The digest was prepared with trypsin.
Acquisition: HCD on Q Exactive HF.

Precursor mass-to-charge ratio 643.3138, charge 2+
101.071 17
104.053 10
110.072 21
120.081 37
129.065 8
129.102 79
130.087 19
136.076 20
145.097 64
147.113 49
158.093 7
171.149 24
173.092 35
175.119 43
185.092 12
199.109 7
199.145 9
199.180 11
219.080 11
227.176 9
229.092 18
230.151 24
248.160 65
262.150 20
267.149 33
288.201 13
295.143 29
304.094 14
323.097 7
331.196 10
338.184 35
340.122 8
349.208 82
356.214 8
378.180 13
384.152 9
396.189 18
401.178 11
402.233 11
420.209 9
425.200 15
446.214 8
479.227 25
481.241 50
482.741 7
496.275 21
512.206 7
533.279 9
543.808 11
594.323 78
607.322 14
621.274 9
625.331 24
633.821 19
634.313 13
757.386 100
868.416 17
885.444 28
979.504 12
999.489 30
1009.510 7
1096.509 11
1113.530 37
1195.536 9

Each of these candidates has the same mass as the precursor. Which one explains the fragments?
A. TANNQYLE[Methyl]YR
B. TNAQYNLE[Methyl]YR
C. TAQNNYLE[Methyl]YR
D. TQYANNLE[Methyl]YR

A, which is TANNQYLE[Methyl]YR.

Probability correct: 90%
Peak assignments: 175.119 [y1]; 338.184 [y2]; 481.241 [y3]; 594.323 [y4]; 757.386 [y5]; 885.444 [y6]; 999.489 [y7]; 1113.530 [y8]; 173.092 [b2]; 401.178 [b4]; 158.093 [y1-NH3]; 868.416 [y6-NH3]; 1096.509 [y8-NH3]; 384.152 [b4-NH3]; 512.206 [b5-NH3]; 145.097 [a2]; 420.209 [internal-YLE[Methyl]]; 101.071 [immonium Q]; 136.076 [immonium Y]